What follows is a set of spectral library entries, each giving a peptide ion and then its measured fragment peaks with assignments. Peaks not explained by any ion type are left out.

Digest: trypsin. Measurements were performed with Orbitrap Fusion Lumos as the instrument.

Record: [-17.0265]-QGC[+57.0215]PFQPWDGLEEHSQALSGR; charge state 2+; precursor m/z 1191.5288
120.081	22	immonium F
133.042	27	immonium C(cam)
159.091	23	immonium W
175.119	41	y1
217.133	544	internal PF-CO
232.140	49	y2
245.128	163	internal PF
256.144	34	internal PW-CO
276.132	25	internal FQ
284.139	40	internal PW
319.171	146	y3
329.091	513	b3
373.186	456	internal PFQ
398.150	23	a4
399.165	75	internal PWD
405.160	24	internal C[+57.0215]PF
426.144	135	b4
432.255	59	y4
456.190	34	internal PWDG
503.293	95	y5
545.216	255	a5
573.213	125	b5
631.349	67	y6
698.317	29	internal PWDGLE
718.383	213	y7
855.440	281	y8
966.474	24	y9-H2O
984.485	221	y9
1095.520	42	y10-H2O
1113.529	133	y10
1226.611	50	y11
1265.630	38	y12-H2O
1283.631	619	y12
1398.665	198	y13
1584.742	140	y14
1663.779	61	y15-H2O
1681.784	999	y15
Certainty: 0.99

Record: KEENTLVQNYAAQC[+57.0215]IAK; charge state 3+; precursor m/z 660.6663
101.071	155	immonium Q
129.102	999	y1-H2O
136.075	607	immonium Y
147.113	92	y1
201.123	99	y2-NH3
218.150	130	y2
331.234	92	y3
431.167	87	internal AAQC[+57.0215]
491.262	326	y4
584.266	140	b5-H2O
602.278	515	b5
619.322	243	y5
687.366	89	a6
690.360	840	y6
697.351	135	b6-H2O
698.338	164	b6-NH3
715.360	691	b6
761.395	987	y7
797.408	107	y14²⁺
814.429	557	b7
924.463	387	y8
942.492	239	b8
1021.485	88	y9-NH3
1038.501	492	y9
1056.529	349	b9
1219.590	160	b10
Certainty: 0.99

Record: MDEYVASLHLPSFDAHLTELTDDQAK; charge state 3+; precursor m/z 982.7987
101.071	81	immonium Q
104.052	145	immonium M
110.071	863	immonium H
129.102	154	y1-H2O
130.086	123	y1-NH3
136.075	110	immonium Y
147.112	131	y1
209.103	110	internal AH
218.149	164	y2
219.080	144	a2
223.154	382	internal LH-CO
245.076	168	internal DE
247.075	465	b2
251.149	503	internal LH
265.118	82	internal EY-CO
293.113	119	internal EY
328.198	101	y3-H2O
329.184	113	y3-NH3
338.182	279	internal SLH
346.209	190	y3
364.234	119	internal LHL
376.116	999	b3
408.137	315	internal DEY
409.217	392	internal ASLH
447.189	150	internal PSFD
451.267	86	internal SLHL
461.236	215	y4
507.209	146	internal DEYV
511.188	173	a4
518.226	87	internal PSFDA
539.177	407	b4
576.262	183	y5
655.279	97	internal PSFDAH
677.309	298	y6
790.394	295	y7
919.435	126	y8
1002.465	90	y9-H2O
1019.486	576	y18²⁺
1046.458	145	b9
1133.561	495	y10
1159.538	319	b10
1676.772	81	b15
1787.846	659	y16
Certainty: 0.99

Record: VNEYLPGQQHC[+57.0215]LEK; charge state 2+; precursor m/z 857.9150
129.102	16	y1-H2O
136.075	74	immonium Y
147.112	27	y1
186.124	21	a2
197.092	46	b2-NH3
214.118	235	b2
216.097	17	internal NE-CO
226.082	28	internal NE-H2O
244.092	145	internal NE
249.160	22	internal YL-CO
258.145	20	y2-H2O
265.118	47	internal EY-CO
276.156	20	y2
277.153	30	internal YL
283.140	26	internal PGQ
293.113	45	internal EY
298.096	21	internal HC[+57.0215]
315.166	23	a3
326.135	54	b3-NH3
343.160	395	b3
389.145	24	internal NEY-H2O
407.155	212	internal NEY
411.200	45	internal PGQQ
478.229	54	a4
489.196	38	b4-NH3
506.223	74	b4
686.327	132	y5
708.286	105	internal PGQQHC[+57.0215]
796.375	23	y6-H2O
797.358	28	y6-NH3
814.388	47	y6
942.435	20	y7
999.467	113	y8
1078.508	48	y9-H2O
1079.498	74	y9-NH3
1096.517	999	y9
1209.602	116	y10
1372.661	44	y11
Certainty: 0.99

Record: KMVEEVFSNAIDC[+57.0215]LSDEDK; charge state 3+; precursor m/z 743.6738
120.081	272	immonium F
129.102	111	y1-H2O
133.043	47	immonium C(cam)
147.112	86	y1
201.123	41	internal LS
202.082	68	internal SN
229.118	39	internal VE
262.139	133	y2
273.119	80	internal SNA
276.065	148	internal DC[+57.0215]
358.161	52	internal VEE
359.209	34	b3
361.156	52	internal C[+57.0215]LS
373.171	94	y3-H2O
389.149	87	internal IDC[+57.0215]
391.182	83	y3
420.187	31	internal FSNA
447.137	31	internal SDED
488.254	61	b4
489.200	28	internal MVEE
506.208	136	y4
593.239	416	y5
599.285	32	b5-H2O
617.297	130	b5
698.348	69	b6-H2O
706.324	243	y6
716.364	458	b6
845.413	33	b7-H2O
863.431	241	b7
866.353	298	y7
932.454	104	b8-H2O
950.459	145	b8
963.364	78	y8-H2O
981.381	999	y8
1046.497	54	b9-H2O
1064.506	194	b9
1094.465	266	y9
1118.526	48	b10-NH3
1135.542	499	b10
1165.505	80	y10
Certainty: 0.99